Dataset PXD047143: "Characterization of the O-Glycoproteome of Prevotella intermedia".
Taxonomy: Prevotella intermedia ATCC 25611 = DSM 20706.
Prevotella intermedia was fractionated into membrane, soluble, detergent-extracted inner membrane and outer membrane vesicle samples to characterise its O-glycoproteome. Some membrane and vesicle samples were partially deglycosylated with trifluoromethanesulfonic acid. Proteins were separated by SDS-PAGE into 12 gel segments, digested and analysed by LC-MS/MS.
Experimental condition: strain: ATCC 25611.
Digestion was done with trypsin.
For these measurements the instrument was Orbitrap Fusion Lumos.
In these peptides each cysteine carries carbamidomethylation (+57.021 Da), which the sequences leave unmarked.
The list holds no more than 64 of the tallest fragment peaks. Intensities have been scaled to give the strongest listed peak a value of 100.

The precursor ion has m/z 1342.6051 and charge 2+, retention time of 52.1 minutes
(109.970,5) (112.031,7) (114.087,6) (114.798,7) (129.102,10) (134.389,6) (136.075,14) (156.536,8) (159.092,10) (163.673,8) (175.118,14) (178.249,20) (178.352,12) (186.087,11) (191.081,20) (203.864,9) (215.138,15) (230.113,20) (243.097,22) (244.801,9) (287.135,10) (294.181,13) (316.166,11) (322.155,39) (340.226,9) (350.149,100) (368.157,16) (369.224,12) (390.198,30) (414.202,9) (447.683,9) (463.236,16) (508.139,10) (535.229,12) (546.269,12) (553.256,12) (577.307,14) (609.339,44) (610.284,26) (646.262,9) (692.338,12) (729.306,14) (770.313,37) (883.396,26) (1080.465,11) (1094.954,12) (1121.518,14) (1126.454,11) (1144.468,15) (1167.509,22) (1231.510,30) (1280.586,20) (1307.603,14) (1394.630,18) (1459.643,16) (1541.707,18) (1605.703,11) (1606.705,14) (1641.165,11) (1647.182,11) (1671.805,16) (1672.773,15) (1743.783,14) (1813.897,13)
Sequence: YWITQGQAMFNLSNM(ox)LCGYNEK, 99%
Monoisotopic mass: 2683.1869 Da; Mass error: +3.3 ppm; Matched intensity: 51%; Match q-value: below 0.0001; Source protein: Cell envelope biogenesis protein OmpA (CLI71_03595, A0A2A6EGI4); Protein positions: 111-132; Residues the ladder does not order: Y1-W2, T4-Q5, G6-M9, F10-L12, N14-M15, N20-K22
Labelled peaks: 390.198: y_3+, 553.256: y_4+, 610.284: y_5+, 770.313: y_6+, 883.396: y_7+, 1144.468: y_9+, 1231.510: y_10+, 1605.703: y_13+, 350.149: b_2+, 463.236: b_3+, 692.338: b_5+, 129.102: y_1-H2O+, 1126.454: y_9-H2O+, 1167.509: y_10-CH4SO+, 1280.586: y_11-CH4SO+, 1394.630: y_12-CH4SO+, 1541.707: y_13-CH4SO+, 1743.783: y_15-CH4SO+, 546.269: b_4-H2O+, 322.155: a_2+, 287.135: internal TQG, 136.075: Y immonium, 159.092: W immonium, 1606.705: y_13+ M+1